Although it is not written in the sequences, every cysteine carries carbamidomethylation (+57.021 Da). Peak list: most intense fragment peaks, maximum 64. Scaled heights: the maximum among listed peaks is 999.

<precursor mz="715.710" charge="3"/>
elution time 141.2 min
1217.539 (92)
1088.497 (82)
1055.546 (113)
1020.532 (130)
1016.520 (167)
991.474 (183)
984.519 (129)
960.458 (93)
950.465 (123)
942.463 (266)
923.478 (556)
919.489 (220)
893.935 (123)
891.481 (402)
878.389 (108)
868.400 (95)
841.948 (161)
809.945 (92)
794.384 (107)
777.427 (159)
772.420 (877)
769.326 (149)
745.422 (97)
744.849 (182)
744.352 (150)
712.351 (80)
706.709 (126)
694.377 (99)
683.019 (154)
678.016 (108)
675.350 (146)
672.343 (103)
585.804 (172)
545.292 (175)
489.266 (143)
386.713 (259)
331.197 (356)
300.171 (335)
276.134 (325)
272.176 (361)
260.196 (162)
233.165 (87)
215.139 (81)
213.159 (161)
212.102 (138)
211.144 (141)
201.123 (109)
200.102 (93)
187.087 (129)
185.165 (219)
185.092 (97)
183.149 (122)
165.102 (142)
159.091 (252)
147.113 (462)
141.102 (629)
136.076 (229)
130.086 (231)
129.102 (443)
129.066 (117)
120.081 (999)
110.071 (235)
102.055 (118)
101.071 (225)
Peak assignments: immonium Q at 101.071, immonium E at 102.055, immonium H at 110.071, y1-H2O at 129.102, y1-NH3 at 130.086, immonium Y at 136.076, y1 at 147.113, immonium W at 159.091, y2 at 260.196, a2 at 272.176, b2 at 300.171, y16+++ at 678.016, precursor-CH4SO+++ at 694.377, b11++ at 744.849, y13-CH4SO++ at 745.422, y13++ at 777.427, b12++ at 794.384, y14-CH4SO++ at 809.945, y14++ at 841.948, y15-CH4SO++ at 891.481, b14++ at 893.935, y8 at 919.489, y15++ at 923.478, y16-CH4SO++ at 984.519, y16++ at 1016.520
Top candidate: IWYEHRLIDDM[Oxidation]VAQVLK (99%)
Modifications: oxidation on M11; Elemental formula: C98H153N25O27S; Theoretical neutral mass: 2144.1088 Da; Intensity explained: 42%; Cleavages seen: 10 of 16; Species: Homo sapiens; Stretches of unproven order: H5-D9, D10-M11, A13-Q14

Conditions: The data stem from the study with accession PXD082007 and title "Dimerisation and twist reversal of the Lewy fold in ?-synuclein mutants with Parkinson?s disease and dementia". Taxonomy: Homo sapiens. Recorded for this sample: material: brain; extract: sarkosyl-insoluble fraction; method: label-free LC-MS/MS, Q Exactive Plus. The sample was digested using trypsin. The method of fragmentation was HCD.